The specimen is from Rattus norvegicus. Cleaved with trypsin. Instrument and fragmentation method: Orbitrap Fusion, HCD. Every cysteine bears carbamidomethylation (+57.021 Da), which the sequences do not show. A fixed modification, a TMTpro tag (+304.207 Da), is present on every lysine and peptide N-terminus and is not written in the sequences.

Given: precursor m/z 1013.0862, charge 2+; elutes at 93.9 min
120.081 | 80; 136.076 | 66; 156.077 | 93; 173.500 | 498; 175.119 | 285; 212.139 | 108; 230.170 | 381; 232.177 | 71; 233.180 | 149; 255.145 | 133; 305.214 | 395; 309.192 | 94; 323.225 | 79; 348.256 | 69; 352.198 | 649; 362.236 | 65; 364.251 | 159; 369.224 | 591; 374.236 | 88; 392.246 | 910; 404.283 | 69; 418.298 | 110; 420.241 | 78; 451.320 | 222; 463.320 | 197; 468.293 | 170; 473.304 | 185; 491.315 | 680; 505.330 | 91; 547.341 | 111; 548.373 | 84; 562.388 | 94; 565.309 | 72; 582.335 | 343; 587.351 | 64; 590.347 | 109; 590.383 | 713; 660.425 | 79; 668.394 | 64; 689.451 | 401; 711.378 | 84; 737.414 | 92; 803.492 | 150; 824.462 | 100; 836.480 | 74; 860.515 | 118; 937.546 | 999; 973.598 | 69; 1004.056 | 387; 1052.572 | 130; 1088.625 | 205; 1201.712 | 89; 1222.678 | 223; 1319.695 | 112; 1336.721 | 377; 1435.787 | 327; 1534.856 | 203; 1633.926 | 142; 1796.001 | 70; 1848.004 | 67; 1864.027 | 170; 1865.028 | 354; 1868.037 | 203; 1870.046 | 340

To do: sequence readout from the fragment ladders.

Converting the precursor at m/z 1013.0862 (2+) to neutral mass gives 2024.158 Da.

y series, read from the C-terminus, beginning at water plus a proton (19.018):
y1 175.119: +156.101 = R
y3 369.224: +194.105 = a gap consistent with P + P
y4 468.293: +99.069 = V
y5 582.335: +114.042 = N
y6 711.378: +129.043 = E
y7 824.462: +113.084 = L/I
y8 937.546: +113.084 = L/I
y9 1052.572: +115.026 = D
y11 1222.678: +170.106 = a mass that would fit A + V, or G + L/I
y12 1336.721: +114.043 = N
y13 1435.787: +99.066 = V
y14 1534.856: +99.069 = V
y15 1633.926: +99.070 = V
The gap from the last y ion to the whole peptide (MH+) is 391.24, which corresponds to S with the terminal +304.21

b series read N-terminus first; origin at a proton (1.007):
b1 392.246: +391.239 = S with the terminal +304.21
b2 491.315: +99.069 = V
b3 590.383: +99.068 = V
b4 689.451: +99.068 = V
b5 803.492: +114.041 = N
b6 860.515: +57.023 = G
b7 973.598: +113.083 = L/I
b8 1088.625: +115.027 = D
b9 1201.712: +113.087 = L/I

The steps fix SVVVNGLDLLENV<gap 194.105>R, where a mass stands for residues that they leave open. Mass does not tell L from I, so L stands for either.

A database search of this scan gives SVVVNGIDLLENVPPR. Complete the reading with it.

194.105 = PP (calculated 194.106)
Total: 2024.159 Da calculated, 2024.158 Da from the precursor.

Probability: 99%
Interpreted peaks:
y1: 175.119
y2-NH3: 255.145
cleaved tag: 305.214
y3-NH3: 352.198
a1: 364.251
y3: 369.224
b1: 392.246
a2: 463.320
y4: 468.293
b2-H2O: 473.304
b2: 491.315
a3: 562.388
y5-NH3: 565.309
y5: 582.335
b3: 590.383
b4: 689.451
y6: 711.378
b5: 803.492
y7: 824.462
b6: 860.515
y8: 937.546
b7: 973.598
y9: 1052.572
b8: 1088.625
b9: 1201.712
y11: 1222.678
y12-NH3: 1319.695
y12: 1336.721
y13: 1435.787
y14: 1534.856
y15: 1633.926